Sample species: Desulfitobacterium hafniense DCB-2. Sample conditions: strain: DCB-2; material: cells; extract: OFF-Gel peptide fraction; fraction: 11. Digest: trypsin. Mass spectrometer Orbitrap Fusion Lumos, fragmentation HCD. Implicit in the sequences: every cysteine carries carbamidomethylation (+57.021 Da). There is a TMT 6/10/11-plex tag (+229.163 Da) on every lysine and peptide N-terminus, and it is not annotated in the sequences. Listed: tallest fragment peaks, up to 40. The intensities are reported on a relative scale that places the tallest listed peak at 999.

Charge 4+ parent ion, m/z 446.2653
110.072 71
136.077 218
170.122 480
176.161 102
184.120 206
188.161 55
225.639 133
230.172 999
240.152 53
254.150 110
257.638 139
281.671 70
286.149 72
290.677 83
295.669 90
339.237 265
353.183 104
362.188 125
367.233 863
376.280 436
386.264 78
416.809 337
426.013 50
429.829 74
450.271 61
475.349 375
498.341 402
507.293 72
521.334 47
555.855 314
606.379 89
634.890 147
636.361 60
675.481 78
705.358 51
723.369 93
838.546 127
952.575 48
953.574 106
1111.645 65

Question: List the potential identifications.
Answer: HM(ox)GTDYKVK
Match confidence: 99%

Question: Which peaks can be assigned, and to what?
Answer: 110.072 [imm. H], 136.077 [imm. Y], 184.120 [b1++], 230.172 [cleaved tag], 257.638 [b2++], 286.149 [b3++], 339.237 [a1], 367.233 [b1], 376.280 [y1], 416.809 [y3++], 450.271 [b2-CH4SO], 475.349 [y2], 498.341 [y4++], 507.293 [b3-CH4SO], 521.334 [int. YK], 555.855 [y5++], 606.379 [y6++], 634.890 [y7++], 636.361 [int. DYK], 723.369 [b5-CH4SO]

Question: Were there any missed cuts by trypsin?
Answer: Total missed: 1 (after K7).

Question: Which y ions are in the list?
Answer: y1, y2, y3, y4, y5, y6 and y7.

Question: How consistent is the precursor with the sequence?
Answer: A theoretical m/z of 446.2601 puts the error at +11.6 ppm.